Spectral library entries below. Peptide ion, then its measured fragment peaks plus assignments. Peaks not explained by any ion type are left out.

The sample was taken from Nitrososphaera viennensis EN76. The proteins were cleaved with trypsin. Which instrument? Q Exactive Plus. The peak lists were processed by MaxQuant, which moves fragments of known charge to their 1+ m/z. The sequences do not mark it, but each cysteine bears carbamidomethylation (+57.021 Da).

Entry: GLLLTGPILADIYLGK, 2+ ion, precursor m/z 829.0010
143.118/905 a(2)
171.113/2590 b(2)
199.180/409 int. LL-CO
204.134/533 y(2)
227.175/1063 int. LL
254.150/462 int. LTG-H2O
272.161/693 int. LTG
284.197/10000 b(3)
385.246/463 int. LLTG
480.282/486 y(4)
498.331/443 b(5)
593.371/469 y(5)
892.508/1046 y(8)
1102.650/1566 y(10)
1159.671/3252 y(11)
1260.721/5356 y(12)
Est. probability: 0.99

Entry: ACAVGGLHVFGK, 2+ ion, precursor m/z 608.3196
84.081/1781 K-NH3 immonium
86.097/3840 L/I immonium
110.072/1857 H immonium
129.102/1965 y(1)-H2O
130.086/748 y(1)-NH3
133.043/574 C(cam) immonium
147.113/1812 y(1)
186.124/376 y(2)-H2O
204.081/3740 a(2)
204.134/2173 y(2)
232.075/10000 b(2)
303.112/7988 b(3)
331.143/617 int. CAV
351.201/2920 y(3)
365.193/1278 int. GGLH
450.271/617 y(4)
587.328/1045 y(5)
757.440/603 y(7)
814.460/8994 y(8)
913.525/4087 y(9)
984.561/6025 y(10)
Est. probability: 0.99

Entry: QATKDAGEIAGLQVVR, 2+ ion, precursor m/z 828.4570
172.108/1131 a(2)
175.119/2435 y(1)
182.092/1310 b(2)-H2O
183.077/330 b(2)-NH3
200.103/1895 b(2)
212.139/571 int. TK-H2O
230.150/3260 int. TK
274.188/561 y(2)
283.140/1081 b(3)-H2O
284.124/682 b(3)-NH3
301.152/1227 b(3)
373.255/584 y(3)
411.235/775 b(4)-H2O
412.219/365 b(4)-NH3
501.309/1289 y(4)
526.264/824 b(5)-H2O
527.246/3081 b(5)-NH3
597.300/776 b(6)-H2O
598.285/1023 b(6)-NH3
615.312/694 b(6)
671.420/3172 y(6)
742.456/5872 y(7)
819.453/6163 prec-H2O²⁺
855.541/4336 y(8)
984.585/1589 y(9)
1041.604/7596 y(10)
1112.643/7227 y(11)
1227.668/10000 y(12)
1355.764/3633 y(13)
1456.817/4104 y(14)
1655.908/7219 prec
Est. probability: 0.99

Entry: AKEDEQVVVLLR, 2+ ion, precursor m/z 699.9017
175.119/3215 y(1)
183.113/984 b(2)-NH3
200.139/7564 b(2)
245.079/389 int. ED
288.204/898 y(2)
311.172/1176 b(3)-H2O
329.182/2816 b(3)
401.285/1921 y(3)
444.210/1438 b(4)
500.355/2631 y(4)
573.247/440 b(5)
599.422/4389 y(5)
664.378/1021 y(11)²⁺
826.555/3971 y(7)
955.589/3549 y(8)
1070.616/6976 y(9)
1181.643/1072 y(10)-H2O
1199.661/10000 y(10)
Est. probability: 0.99